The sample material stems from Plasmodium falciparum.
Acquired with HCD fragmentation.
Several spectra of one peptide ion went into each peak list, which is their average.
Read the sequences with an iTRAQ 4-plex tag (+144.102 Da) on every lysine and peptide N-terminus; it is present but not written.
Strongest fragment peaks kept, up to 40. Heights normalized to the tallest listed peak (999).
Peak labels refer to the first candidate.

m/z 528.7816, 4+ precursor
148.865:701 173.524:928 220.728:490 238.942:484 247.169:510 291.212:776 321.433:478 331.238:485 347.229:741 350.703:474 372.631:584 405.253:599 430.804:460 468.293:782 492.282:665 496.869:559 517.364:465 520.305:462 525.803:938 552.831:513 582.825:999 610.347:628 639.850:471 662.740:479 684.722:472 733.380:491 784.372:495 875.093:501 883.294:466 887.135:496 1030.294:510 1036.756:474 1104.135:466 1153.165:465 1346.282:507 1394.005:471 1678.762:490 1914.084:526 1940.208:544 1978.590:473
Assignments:
m/z 291.212: y1
m/z 405.253: y2
m/z 492.282: y3
m/z 347.229: b3^2
m/z 468.293: b5^2
m/z 525.803: b6^2
m/z 582.825: b7^2
m/z 639.850: b8^2
Candidate sequences: {"YLKLEDNNNNNSNK": "confident"}
Modifications: only the fixed ones | Theoretical neutral mass: 2111.0973 Da | Share of listed intensity explained: 27% | Bonds covered: 8 of 13 | Residues whose order the peaks leave open: Y1-K3, L4-E5